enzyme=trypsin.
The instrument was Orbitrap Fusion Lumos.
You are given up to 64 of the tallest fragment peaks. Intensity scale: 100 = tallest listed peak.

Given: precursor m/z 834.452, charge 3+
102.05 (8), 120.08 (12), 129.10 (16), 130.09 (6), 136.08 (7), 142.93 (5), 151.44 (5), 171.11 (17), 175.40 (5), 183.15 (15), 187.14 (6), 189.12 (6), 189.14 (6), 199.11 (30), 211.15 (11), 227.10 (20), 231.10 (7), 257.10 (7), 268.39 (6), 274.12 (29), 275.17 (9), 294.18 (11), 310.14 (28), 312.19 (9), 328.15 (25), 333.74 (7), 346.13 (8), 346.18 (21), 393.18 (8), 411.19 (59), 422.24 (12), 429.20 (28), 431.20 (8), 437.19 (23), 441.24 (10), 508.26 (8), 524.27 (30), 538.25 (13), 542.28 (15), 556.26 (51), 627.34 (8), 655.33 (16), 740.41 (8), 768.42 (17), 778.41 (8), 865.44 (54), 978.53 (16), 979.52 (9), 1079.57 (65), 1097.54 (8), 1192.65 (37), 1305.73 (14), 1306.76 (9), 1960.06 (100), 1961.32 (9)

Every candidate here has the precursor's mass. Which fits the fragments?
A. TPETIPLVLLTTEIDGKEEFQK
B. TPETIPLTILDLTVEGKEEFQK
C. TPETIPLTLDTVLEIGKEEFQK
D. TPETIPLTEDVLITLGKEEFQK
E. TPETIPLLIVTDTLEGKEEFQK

D
How many b and y ions match? 8 for A, 9 for B, 10 for C, 13 for D and 8 for E.

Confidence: 0.99
Assigned peaks: 1960.06 [y17], 1079.57 [y9], 411.19 [b4-18], 865.44 [y7], 556.26 [internal PLTED], 1192.65 [y10], 199.11 [b2], 524.27 [b5-18], 310.14 [b3-18], 429.20 [b4], 328.15 [b3], 227.10 [internal PE], 171.11 [a2], 768.42 [y20^3], 129.10 [y1-18], 978.53 [y8], 655.33 [internal PLTEDV], 542.28 [b5], 183.15 [internal IP-28], 1305.73 [y11], 120.08 [imm(F)], 422.24 [y3], 211.15 [internal IP], 294.18 [internal TIP-18], 441.24 [internal PETI], 275.17 [y2], 312.19 [internal TIP], 346.13 [internal TED], 1097.54 [b10], 102.05 [imm(E)], 231.10 [internal ET], 130.09 [y1-17]